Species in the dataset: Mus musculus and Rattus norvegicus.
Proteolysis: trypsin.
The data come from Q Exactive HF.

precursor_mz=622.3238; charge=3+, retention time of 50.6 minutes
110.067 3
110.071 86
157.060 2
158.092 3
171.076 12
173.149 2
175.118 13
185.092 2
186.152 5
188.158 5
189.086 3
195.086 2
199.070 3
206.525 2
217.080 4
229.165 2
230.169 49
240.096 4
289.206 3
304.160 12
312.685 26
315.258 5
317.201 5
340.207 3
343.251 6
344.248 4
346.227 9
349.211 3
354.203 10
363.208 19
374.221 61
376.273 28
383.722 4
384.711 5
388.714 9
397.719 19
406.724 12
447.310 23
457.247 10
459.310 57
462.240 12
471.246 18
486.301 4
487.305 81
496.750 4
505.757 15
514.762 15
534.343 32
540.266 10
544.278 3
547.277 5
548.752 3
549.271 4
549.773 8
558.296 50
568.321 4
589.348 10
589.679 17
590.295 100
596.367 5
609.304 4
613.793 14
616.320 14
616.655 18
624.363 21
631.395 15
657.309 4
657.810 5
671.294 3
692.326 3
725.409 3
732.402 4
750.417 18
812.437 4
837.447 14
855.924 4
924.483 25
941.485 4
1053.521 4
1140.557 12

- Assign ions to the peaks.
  {"376.273": "y1 +K[TMT6plex]", "447.310": "y2 +A", "534.343": "y3 +S", "750.417": "y5 +ES", "837.447": "y6 +S", "924.483": "y7 +S", "1053.521": "y8 +E", "1140.557": "y9 +S", "317.201": "b1 +[TMT6plex]-S", "374.221": "b2 +G", "487.305": "b3 +I", "624.363": "b4 +H", "312.685": "b4++", "725.409": "b5 +T", "363.208": "b5++", "812.437": "b6 +S", "406.724": "b6++", "941.485": "b7 +E", "471.246": "b7++", "514.762": "b8++ +S", "732.402": "y5-H2O", "354.203": "b5-H2O++", "397.719": "b6-H2O++", "462.240": "b7-H2O++", "505.757": "b8-H2O++", "549.271": "b9-H2O++", "613.793": "b10-H2O++", "657.309": "b11-H2O++", "289.206": "a1", "346.227": "a2", "459.310": "a3", "596.367": "a4", "616.320": "prec-H2O+++", "171.076": "TS-H2O internal", "189.086": "TS internal", "199.070": "SE-H2O internal", "217.080": "SE internal", "110.071": "imm. H", "230.169": "cleaved tag", "616.655": "prec-H2O+++ M+1", "657.810": "b11-H2O++ M+1"}

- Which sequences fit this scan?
  [TMT6plex]-SGIHTSESSESSAK[TMT6plex]
Probability correct: 0.99